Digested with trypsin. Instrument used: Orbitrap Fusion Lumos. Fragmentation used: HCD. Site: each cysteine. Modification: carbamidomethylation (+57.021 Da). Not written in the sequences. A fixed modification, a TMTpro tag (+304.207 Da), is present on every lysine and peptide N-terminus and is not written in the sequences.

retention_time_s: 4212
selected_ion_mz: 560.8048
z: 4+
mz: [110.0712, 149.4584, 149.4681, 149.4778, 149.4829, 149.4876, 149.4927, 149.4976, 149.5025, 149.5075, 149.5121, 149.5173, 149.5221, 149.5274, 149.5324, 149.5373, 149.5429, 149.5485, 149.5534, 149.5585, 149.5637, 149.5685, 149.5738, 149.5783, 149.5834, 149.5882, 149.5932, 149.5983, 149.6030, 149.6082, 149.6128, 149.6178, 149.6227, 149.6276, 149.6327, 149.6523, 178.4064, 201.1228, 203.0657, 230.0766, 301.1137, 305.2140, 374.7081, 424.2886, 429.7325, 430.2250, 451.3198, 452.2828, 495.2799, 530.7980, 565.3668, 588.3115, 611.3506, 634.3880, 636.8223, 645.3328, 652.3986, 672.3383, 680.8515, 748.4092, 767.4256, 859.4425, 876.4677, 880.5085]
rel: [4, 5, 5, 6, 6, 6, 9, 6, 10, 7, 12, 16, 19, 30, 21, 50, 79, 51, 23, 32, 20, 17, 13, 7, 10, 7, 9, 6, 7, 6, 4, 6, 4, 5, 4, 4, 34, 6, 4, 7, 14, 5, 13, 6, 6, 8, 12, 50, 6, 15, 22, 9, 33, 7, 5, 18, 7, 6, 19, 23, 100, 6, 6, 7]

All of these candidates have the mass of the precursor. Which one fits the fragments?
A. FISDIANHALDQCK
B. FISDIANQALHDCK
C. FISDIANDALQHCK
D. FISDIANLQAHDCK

Pick C, FISDIANDALQHCK.

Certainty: confident
Peaks accounted for:
ion	m/z
y1+	451.3198
y2+	611.3506
y3+	748.4092
y3++	374.7081
y4+	876.4677
y5++	495.2799
y6++	530.7980
y7++	588.3115
y8++	645.3328
y9++	680.8515
b1+	452.2828
b2+	565.3668
b3+	652.3986
b4+	767.4256
b5+	880.5085
y4-NH3+	859.4425
y4-NH3++	430.2250
y8-NH3++	636.8223
y9-NH3++	672.3383
b3-H2O+	634.3880
a1+	424.2886
AND internal	301.1137
immonium H	110.0712
intact tag	305.2140